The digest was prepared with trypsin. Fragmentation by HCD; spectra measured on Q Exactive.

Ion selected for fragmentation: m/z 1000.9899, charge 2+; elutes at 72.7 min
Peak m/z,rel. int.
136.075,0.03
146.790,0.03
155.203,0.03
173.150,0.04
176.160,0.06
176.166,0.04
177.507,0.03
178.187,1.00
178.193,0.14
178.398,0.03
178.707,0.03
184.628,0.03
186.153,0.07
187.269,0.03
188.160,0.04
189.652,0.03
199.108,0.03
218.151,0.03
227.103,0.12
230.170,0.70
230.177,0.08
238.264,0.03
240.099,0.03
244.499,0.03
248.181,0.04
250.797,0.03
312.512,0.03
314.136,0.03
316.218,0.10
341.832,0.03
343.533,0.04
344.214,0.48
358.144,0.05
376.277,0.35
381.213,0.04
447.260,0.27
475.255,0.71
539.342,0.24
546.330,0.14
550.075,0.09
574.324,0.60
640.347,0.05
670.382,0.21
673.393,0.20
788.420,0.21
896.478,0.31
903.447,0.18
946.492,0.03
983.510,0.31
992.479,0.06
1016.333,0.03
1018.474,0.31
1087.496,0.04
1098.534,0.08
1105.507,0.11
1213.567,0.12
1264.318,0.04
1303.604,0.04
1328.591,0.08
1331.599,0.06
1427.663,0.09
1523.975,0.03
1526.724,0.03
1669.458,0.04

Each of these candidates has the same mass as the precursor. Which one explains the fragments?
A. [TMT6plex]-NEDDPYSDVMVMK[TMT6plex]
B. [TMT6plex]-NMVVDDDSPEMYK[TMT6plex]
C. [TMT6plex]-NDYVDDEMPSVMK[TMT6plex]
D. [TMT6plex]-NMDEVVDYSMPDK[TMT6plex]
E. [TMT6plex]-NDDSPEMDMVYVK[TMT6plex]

Candidate B.

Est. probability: 99%
What each peak is: 376.277 y1, 539.342 y2, 670.382 y3, 896.478 y5, 983.510 y6, 1098.534 y7, 1213.567 y8, 1328.591 y9, 1427.663 y10, 1526.724 y11, 344.214 b1, 475.255 b2, 574.324 b3, 673.393 b4, 788.420 b5, 903.447 b6, 1018.474 b7, 1105.507 b8, 1331.599 b10, 1087.496 b8-H2O, 316.218 a1, 447.260 a2, 546.330 a3, 1303.604 a10, 992.479 p-NH3 2+, 199.108 int PE-CO, 227.103 int PE, 314.136 int SPE, 358.144 int PEM, 136.075 Imm-Y, 230.170 cleaved tag